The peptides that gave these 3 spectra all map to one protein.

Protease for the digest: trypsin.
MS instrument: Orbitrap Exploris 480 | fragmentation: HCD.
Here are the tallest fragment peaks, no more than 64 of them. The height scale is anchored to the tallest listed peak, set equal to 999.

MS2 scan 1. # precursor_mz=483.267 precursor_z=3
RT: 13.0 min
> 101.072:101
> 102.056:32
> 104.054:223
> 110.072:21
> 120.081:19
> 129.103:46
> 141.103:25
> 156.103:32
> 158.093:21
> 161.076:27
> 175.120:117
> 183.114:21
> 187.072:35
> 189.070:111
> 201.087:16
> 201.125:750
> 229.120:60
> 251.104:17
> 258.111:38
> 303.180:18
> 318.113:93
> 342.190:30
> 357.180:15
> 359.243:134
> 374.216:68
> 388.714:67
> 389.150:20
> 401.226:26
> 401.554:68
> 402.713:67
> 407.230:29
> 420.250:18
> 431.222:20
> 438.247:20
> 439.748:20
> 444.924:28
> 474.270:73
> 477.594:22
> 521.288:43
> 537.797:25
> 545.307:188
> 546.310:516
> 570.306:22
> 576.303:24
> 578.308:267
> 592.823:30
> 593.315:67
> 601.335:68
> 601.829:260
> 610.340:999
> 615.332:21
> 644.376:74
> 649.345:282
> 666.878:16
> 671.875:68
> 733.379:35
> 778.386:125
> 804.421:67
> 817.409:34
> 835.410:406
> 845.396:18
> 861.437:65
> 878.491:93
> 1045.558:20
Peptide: DIQGRPHVADLAR - 99%
Labelled peaks:
| m/z | ion |
|---|---|
| 175.120 | y1 |
| 359.243 | y3 |
| 474.270 | y4 |
| 545.307 | y5 |
| 644.376 | y6 |
| 878.491 | y8 |
| 439.748 | y8++ |
| 546.310 | y10++ |
| 610.340 | y11++ |
| 407.230 | y11+++ |
| 666.878 | y12++ |
| 444.924 | y12+++ |
| 229.120 | b2 |
| 357.180 | b3 |
| 570.306 | b5 |
| 804.421 | b7 |
| 402.713 | b7++ |
| 158.093 | y1-NH3 |
| 537.797 | y10-NH3++ |
| 601.335 | y11-H2O++ |
| 649.345 | b6-H2O |
| 201.125 | a2 |
| 477.594 | p-NH3+++ |
| 187.072 | internal-AD |
| 342.190 | internal-QGR |
| 101.072 | Q immonium |
| 110.072 | H immonium |

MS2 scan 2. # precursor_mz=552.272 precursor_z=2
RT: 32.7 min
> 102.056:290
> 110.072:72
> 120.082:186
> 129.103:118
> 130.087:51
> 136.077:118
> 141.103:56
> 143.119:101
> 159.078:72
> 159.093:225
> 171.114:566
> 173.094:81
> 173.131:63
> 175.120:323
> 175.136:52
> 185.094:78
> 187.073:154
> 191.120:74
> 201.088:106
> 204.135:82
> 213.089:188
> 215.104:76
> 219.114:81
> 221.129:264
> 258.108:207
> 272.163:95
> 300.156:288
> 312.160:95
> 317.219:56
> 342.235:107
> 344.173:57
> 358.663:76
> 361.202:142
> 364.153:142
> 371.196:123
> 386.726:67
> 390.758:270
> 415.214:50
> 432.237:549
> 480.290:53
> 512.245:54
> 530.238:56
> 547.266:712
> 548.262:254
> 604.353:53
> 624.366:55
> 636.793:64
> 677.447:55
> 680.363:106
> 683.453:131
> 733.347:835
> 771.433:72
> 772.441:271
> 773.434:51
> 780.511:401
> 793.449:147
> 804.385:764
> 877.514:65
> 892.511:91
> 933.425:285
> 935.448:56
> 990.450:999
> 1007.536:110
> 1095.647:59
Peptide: LGEAWDAWR - 99%
Labelled peaks:
| m/z | ion |
|---|---|
| 175.120 | y1 |
| 361.202 | y2 |
| 432.237 | y3 |
| 547.266 | y4 |
| 733.347 | y5 |
| 804.385 | y6 |
| 933.425 | y7 |
| 990.450 | y8 |
| 171.114 | b2 |
| 300.156 | b3 |
| 371.196 | b4 |
| 344.173 | y2-NH3 |
| 415.214 | y3-NH3 |
| 530.238 | y4-NH3 |
| 358.663 | y5-NH3++ |
| 143.119 | a2 |
| 272.163 | a3 |
| 159.078 | internal-GE-CO |
| 173.094 | internal-EA-CO |
| 187.073 | internal-GE |
| 201.088 | internal-EA |
| 258.108 | internal-GEA |
| 102.056 | E immonium |
| 159.093 | W immonium |

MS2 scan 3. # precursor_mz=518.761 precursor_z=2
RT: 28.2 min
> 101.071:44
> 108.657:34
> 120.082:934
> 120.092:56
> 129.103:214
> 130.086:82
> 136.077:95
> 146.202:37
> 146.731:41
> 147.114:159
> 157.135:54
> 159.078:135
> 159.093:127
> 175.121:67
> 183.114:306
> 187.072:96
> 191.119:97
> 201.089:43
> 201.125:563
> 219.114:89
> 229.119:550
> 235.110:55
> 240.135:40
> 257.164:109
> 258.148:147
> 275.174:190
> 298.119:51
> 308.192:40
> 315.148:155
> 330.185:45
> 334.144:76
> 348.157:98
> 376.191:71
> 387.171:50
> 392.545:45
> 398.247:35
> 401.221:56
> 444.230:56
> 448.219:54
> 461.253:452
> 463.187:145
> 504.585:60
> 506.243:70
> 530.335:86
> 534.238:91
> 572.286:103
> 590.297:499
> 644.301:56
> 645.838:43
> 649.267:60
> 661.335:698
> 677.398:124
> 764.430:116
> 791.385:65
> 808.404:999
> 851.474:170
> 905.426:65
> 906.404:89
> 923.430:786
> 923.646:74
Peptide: LDFAEWQK - 99%
Labelled peaks:
| m/z | ion |
|---|---|
| 147.114 | y1 |
| 275.174 | y2 |
| 461.253 | y3 |
| 590.297 | y4 |
| 661.335 | y5 |
| 808.404 | y6 |
| 923.430 | y7 |
| 229.119 | b2 |
| 376.191 | b3 |
| 129.103 | y1-H2O |
| 130.086 | y1-NH3 |
| 257.164 | y2-H2O |
| 258.148 | y2-NH3 |
| 444.230 | y3-NH3 |
| 572.286 | y4-H2O |
| 644.301 | y5-NH3 |
| 791.385 | y6-NH3 |
| 905.426 | y7-H2O |
| 906.404 | y7-NH3 |
| 201.125 | a2 |
| 191.119 | internal-FA-CO |
| 201.089 | internal-AE |
| 219.114 | internal-FA |
| 315.148 | internal-WQ |
| 334.144 | internal-DFA |
| 348.157 | internal-FAE |
| 387.171 | internal-AEW |
| 463.187 | internal-DFAE |
| 534.238 | internal-FAEW |
| 101.071 | Q immonium |
| 120.082 | F immonium |
| 159.093 | W immonium |

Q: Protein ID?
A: Cell division protein FtsK (C3Y92_11550, A0A4P6HL10, Solidesulfovibrio carbinolicus).

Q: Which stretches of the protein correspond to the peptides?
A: LGEAWDAWR (192-200), DIQGRPHVADLAR (461-473), LDFAEWQK (719-726).

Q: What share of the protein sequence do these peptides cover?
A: 4% (30 of 808 residues).